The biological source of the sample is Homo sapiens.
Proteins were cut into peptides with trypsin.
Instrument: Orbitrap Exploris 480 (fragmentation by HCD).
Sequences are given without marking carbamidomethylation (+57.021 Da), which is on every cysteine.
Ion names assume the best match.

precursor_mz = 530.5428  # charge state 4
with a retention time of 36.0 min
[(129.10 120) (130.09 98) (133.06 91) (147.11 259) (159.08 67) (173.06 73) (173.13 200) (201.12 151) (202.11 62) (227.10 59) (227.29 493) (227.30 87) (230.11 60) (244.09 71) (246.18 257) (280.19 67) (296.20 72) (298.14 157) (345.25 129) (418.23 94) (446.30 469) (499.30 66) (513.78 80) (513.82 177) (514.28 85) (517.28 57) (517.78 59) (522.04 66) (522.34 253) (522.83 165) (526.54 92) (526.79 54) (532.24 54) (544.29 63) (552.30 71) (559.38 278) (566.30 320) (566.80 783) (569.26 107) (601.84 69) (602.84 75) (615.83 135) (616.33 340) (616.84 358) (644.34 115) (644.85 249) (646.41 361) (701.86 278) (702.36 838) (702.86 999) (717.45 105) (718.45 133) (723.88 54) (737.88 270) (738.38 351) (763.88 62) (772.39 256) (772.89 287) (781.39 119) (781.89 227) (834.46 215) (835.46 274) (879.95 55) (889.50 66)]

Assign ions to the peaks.
y1 (147.11), y2 (246.18), y3 (345.25), y3 2+ (173.13), y4 (446.30), y5 (559.38), y5 2+ (280.19), y6 (646.41), y7 (717.45), y9 (889.50), b5 (499.30), b8 (834.46), b11 2+ (566.30), b12 2+ (615.83), b13 2+ (644.34), b14 2+ (701.86), y1-H2O (129.10), y1-NH3 (130.09), int. GDA (244.09), int. PEA (298.14), int. PEAVGD (569.26)

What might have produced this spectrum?
1) GRVSVPTHPEAVGDASLTVVK (confidence 99%)

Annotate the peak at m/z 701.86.
The peak at m/z 701.86 is assigned to b14 2+, which represents the first 14 residues (GRVSVPTHPEAVGD), charge 2+.

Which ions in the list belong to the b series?
b5, b8, b11, b12, b13 and b14.